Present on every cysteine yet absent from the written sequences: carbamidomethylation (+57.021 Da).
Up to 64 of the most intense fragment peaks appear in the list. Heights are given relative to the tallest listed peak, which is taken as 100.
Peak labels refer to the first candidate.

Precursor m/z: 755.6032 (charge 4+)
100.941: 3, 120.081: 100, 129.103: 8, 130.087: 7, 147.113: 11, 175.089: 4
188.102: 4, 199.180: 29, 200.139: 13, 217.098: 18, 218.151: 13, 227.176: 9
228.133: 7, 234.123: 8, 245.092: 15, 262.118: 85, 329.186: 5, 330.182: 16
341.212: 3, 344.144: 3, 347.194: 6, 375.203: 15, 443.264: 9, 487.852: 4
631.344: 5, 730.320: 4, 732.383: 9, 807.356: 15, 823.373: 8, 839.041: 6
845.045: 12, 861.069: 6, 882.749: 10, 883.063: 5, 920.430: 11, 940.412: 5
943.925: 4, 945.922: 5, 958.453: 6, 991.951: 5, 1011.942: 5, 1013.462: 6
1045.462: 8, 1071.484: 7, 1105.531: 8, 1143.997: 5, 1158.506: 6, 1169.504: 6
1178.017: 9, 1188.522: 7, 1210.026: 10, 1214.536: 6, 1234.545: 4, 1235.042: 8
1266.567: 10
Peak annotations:
ion	m/z
y1 +K	147.113
y2 +A	218.151
y3 +E	347.194
y6 +NAV	631.344
y7 +T	732.383
y18++	1045.462
y21++ +DDV	1210.026
y22++ +L	1266.567
b2 +FN	262.118
b3 +I	375.203
y1-H2O	129.103
y1-NH3	130.087
y2-H2O	200.139
y3-H2O	329.186
y18-CH4SO++	1013.462
y20-NH3++	1143.997
y21-CH4SO++	1178.017
b2-NH3	245.092
a2	234.123
internal-IL-CO	199.180
internal-IL	227.176
internal-NI	228.133
internal-LDD	344.144
immonium F	120.081
Interpretation: FNILLDDVSITYM[Oxidation]TFSPEFTNAVEAK, carrying a calcium ion in place of two protons (+37.947 Da) at an undetermined site, probability 0.40 or something unlisted, probability 0.60
Measured neutral mass: 3018.384 Da

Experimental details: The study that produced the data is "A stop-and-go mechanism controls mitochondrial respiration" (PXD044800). The specimen is from Saccharomyces cerevisiae. Experimental condition: material: mitochondria. Protease for the digest: trypsin. Acquisition was done on Orbitrap Exploris 480.